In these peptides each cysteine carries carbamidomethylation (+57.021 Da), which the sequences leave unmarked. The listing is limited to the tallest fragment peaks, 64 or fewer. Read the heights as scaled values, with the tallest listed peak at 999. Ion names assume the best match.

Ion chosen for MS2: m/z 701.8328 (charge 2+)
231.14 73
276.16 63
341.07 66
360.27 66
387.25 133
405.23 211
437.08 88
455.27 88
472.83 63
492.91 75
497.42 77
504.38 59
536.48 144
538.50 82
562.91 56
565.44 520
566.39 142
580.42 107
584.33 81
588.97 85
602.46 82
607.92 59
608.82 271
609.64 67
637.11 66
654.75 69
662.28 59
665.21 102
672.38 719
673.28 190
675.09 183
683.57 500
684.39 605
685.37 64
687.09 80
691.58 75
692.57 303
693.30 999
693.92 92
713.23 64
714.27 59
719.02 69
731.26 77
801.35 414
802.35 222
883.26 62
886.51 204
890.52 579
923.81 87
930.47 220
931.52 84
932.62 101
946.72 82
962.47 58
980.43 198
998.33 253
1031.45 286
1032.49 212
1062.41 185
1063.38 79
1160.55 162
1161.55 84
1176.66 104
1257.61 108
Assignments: 276.16 (y2) | 387.25 (y3-H2O) | 405.23 (y3) | 455.27 (b4-H2O) | 504.38 (y4) | 584.33 (b5-H2O) | 672.38 (y6) | 673.28 (y6 M+1) | 693.30 (p-H2O++) | 713.23 (b6-H2O) | 731.26 (b6) | 801.35 (y7) | 802.35 (y7 M+1) | 930.47 (y8) | 931.52 (y8 M+1) | 980.43 (b9-H2O) | 1031.45 (y9) | 1032.49 (y9 M+1) | 1160.55 (y10) | 1161.55 (y10 M+1)
Peptide candidates:
1) ELETEEPAVEEK, probability 99%
Modified residues: none
Molecular formula: C59H95N13O26
Calculated monoisotopic mass: 1401.6511 Da
Explained intensity: 42%
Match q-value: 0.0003
Neutral mass: 1401.651 Da
Order taken from the database: E1-L2, P7-A8, E11-K12

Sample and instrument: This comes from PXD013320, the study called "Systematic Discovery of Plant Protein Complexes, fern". Sample: Ceratopteris richardii. Conditions of this sample: run type: fraction series; material: frond extract; extract: native extract, size exclusion chromatography. Cleavage enzyme: trypsin. Analysis was carried out on Orbitrap Fusion. Low-resolution MS/MS; allow 0.5 m/z on fragment masses.